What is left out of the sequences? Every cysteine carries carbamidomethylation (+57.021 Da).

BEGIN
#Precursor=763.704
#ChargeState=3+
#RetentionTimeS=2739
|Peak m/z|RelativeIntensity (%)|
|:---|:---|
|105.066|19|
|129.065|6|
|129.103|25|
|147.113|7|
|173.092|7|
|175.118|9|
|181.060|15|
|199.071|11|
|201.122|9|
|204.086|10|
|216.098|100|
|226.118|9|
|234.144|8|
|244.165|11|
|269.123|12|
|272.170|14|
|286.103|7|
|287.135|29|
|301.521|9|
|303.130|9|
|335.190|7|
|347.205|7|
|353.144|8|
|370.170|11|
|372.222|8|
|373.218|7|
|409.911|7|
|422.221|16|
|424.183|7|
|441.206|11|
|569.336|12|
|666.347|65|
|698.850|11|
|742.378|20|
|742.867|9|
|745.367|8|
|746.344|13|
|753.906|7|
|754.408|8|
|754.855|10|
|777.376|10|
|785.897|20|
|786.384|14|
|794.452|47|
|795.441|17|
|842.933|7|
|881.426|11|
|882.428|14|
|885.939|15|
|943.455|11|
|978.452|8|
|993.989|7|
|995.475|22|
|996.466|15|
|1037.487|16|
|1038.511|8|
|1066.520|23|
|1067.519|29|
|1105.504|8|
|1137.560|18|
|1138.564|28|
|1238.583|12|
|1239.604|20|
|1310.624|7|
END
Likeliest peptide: SQSTDSLSSGNSSEKPQPVTPR
Assignment confidence: high
Mods: none
Molecular formula: C92H153N29O39
Explained intensity: 34%
Protein match: A-kinase anchor protein 2 C-terminal domain-containing protein (DPMN_063964, A0A9D4CCS8)
Residues: 1131-1152
Measured neutral mass: 2288.090 Da
Order not shown by the fragments: S1-Q2, S6-L7, G10-K15, P16-Q17, P18-V19
Labelled peaks:
ion	m/z
y(1)	175.118
y(2)	272.170
y(3)	373.218
y(5)	569.336
y(7)	794.452
y(13)++	698.850
y(14)++	742.378
y(15)++	785.897
y(17)++	885.939
y(18)++	943.455
y(19)++	993.989
y(20)++	1037.487
b(2)	216.098
b(3)	303.130
y(15)-NH3++	777.376
b(2)-NH3	199.071
b(3)-NH3	286.103

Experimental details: Material from Dreissena rostriformis bugensis was analysed. Conditions of this sample: material: digestive gland. The digest was prepared with trypsin. Instrument | Q Exactive HF-X.